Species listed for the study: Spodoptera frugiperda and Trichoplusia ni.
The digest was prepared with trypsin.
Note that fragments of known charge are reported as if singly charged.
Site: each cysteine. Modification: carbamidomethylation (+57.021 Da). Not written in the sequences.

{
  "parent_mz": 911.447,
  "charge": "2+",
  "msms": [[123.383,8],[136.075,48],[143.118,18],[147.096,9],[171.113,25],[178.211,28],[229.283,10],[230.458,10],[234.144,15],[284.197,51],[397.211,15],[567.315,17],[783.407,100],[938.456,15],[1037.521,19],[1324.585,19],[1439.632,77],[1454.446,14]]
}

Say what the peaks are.
234.144 [y2] | 397.211 [y3] | 567.315 [y5] | 938.456 [y8] | 1037.521 [y9] | 1324.585 [y12] | 1439.632 [y13] | 171.113 [b2] | 284.197 [b3] | 143.118 [a2] | 136.075 [imm Y]

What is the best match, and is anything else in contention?
AVIVDDGDVDQQGLYSK (prob. 99%)

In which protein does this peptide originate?
Sulfhydryl oxidase (LOC118265187, A0A9R0F619, Spodoptera frugiperda), residues 21 to 37; number of other genes with the same peptide: 1.

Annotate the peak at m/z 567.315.
At m/z 567.315: y5, corresponding to the last 5 residues (GLYSK), charge 1+.

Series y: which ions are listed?
y2, y3, y5, y8, y9, y12 and y13.

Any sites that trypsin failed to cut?
It has none.